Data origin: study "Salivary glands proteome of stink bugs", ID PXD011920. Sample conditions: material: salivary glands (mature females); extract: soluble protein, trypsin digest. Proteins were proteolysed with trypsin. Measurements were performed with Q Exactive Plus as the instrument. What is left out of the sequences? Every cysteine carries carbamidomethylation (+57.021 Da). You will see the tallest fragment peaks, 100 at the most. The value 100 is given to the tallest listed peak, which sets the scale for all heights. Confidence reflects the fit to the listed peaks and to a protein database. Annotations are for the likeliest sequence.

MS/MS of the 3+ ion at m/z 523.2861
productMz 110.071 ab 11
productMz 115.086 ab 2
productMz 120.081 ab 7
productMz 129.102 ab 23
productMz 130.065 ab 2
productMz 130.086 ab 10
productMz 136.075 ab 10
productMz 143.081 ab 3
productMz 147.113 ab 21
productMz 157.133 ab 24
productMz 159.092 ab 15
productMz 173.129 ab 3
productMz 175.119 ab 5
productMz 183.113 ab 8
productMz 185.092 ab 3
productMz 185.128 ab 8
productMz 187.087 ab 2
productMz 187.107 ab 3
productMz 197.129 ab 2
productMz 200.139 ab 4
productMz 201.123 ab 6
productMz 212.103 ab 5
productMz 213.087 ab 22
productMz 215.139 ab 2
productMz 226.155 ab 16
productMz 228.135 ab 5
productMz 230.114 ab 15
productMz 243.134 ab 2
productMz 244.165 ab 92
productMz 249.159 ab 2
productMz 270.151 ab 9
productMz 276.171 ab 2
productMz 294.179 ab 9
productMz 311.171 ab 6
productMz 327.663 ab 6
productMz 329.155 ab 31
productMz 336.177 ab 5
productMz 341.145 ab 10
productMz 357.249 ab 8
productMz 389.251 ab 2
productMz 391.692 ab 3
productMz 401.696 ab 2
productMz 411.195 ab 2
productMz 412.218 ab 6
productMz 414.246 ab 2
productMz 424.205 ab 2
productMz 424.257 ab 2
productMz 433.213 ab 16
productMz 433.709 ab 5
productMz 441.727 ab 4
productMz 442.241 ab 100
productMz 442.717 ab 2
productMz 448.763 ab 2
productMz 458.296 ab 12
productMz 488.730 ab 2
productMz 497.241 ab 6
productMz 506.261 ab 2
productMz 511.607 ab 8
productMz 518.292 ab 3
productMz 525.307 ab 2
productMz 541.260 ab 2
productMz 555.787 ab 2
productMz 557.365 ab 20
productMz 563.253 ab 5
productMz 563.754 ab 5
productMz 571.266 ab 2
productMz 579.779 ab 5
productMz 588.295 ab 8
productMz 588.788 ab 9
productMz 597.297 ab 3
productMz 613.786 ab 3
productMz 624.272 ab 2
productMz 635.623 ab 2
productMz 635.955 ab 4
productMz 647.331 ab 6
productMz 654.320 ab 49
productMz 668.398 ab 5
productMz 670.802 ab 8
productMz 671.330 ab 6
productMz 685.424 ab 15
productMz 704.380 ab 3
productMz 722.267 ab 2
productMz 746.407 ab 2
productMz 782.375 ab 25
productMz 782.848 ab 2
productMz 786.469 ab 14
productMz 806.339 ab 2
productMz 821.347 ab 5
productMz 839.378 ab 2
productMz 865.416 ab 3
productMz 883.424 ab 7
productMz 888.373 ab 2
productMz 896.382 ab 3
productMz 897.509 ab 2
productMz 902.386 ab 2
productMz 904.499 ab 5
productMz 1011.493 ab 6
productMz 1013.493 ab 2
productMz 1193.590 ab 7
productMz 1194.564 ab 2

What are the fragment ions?
147.113 y1 +K
244.165 y2 +P
357.249 y3 +I
458.296 y4 +T
557.365 y5 +V
685.424 y6 +Q
786.469 y7 +T
329.155 b3 +RGD
442.241 b4 +I
270.151 b5²⁺ +P
654.320 b6 +D
327.663 b6²⁺
782.375 b7 +Q
391.692 b7²⁺
883.424 b8 +T
1011.493 b9 +Q
129.102 y1-H2O
130.086 y1-NH3
226.155 y2-H2O
668.398 y6-NH3
897.509 y8-NH3
448.763 y8-H2O²⁺
865.416 b8-H2O
433.213 b8-H2O²⁺
497.241 b9-H2O²⁺
1193.590 b11-H2O
1194.564 b11-NH3
597.297 b11-H2O²⁺
414.246 a4
173.129 int(VT-CO)
183.113 int(VT-H2O)
185.092 int(PD-CO)
197.129 int(TI-H2O)
200.139 int(QV-CO)
201.123 int(VT)
212.103 int(QT-H2O)
213.087 int(PD)
215.139 int(TI)
228.135 int(QV)
230.114 int(QT)
341.145 int(PDQ)

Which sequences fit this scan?
RGDIPDQTQVTIPK 0.99

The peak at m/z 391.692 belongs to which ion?
You are looking at b7²⁺ at m/z 391.692, which corresponds to the first 7 residues (RGDIPDQ), charge 2+.

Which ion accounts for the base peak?
Ion: b4. m/z: 442.241. Corresponds to the first 4 residues (RGDI), charge 1+.

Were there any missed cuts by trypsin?
It contains 1, located after R1.